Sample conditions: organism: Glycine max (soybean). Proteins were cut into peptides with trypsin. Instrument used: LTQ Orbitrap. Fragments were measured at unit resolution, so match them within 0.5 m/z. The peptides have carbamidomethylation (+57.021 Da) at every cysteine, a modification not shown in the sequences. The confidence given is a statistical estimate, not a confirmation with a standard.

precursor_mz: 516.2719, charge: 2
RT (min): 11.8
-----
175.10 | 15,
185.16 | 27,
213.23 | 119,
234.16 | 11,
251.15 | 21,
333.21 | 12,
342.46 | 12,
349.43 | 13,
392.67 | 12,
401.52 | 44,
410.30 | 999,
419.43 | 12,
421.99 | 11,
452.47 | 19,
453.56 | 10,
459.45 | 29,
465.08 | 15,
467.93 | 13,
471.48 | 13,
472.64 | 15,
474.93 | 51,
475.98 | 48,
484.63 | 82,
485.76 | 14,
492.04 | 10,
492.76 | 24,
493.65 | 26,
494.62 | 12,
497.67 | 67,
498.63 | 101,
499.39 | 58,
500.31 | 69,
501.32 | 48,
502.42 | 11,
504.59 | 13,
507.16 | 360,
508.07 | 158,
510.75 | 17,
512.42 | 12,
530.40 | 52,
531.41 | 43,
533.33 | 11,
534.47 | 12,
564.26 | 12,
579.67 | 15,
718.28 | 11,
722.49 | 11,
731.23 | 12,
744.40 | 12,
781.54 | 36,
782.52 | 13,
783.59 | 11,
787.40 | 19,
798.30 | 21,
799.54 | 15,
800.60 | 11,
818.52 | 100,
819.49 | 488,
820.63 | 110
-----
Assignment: LVPSAASGDSK (probable)
Monoisotopic mass: 1030.5295 Da | Share of listed intensity explained: 59% | Bond coverage: 2 of 10 | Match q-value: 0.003 | Measured neutral mass: 1030.529 Da
Peaks accounted for:
-----
175.10 | 15 (?),
185.16 | 27 (a2),
213.23 | 119 (b2),
234.16 | 11 (?),
251.15 | 21 (?),
333.21 | 12 (?),
342.46 | 12 (?),
349.43 | 13 (?),
392.67 | 12 (?),
401.52 | 44 (?),
410.30 | 999 (y9++),
419.43 | 12 (?),
421.99 | 11 (?),
452.47 | 19 (?),
453.56 | 10 (?),
459.45 | 29 (?),
465.08 | 15 (?),
467.93 | 13 (?),
471.48 | 13 (?),
472.64 | 15 (?),
474.93 | 51 (?),
475.98 | 48 (?),
484.63 | 82 (?),
485.76 | 14 (?),
492.04 | 10 (?),
492.76 | 24 (?),
493.65 | 26 (?),
494.62 | 12 (?),
497.67 | 67 (?),
498.63 | 101 (?),
499.39 | 58 (?),
500.31 | 69 (?),
501.32 | 48 (?),
502.42 | 11 (?),
504.59 | 13 (?),
507.16 | 360 (prec-H2O++),
508.07 | 158 (?),
510.75 | 17 (?),
512.42 | 12 (?),
530.40 | 52 (?),
531.41 | 43 (?),
533.33 | 11 (?),
534.47 | 12 (?),
564.26 | 12 (?),
579.67 | 15 (?),
718.28 | 11 (?),
722.49 | 11 (?),
731.23 | 12 (?),
744.40 | 12 (?),
781.54 | 36 (?),
782.52 | 13 (?),
783.59 | 11 (?),
787.40 | 19 (?),
798.30 | 21 (b9),
799.54 | 15 (?),
800.60 | 11 (?),
818.52 | 100 (?),
819.49 | 488 (y9),
820.63 | 110 (y9 M+1)
-----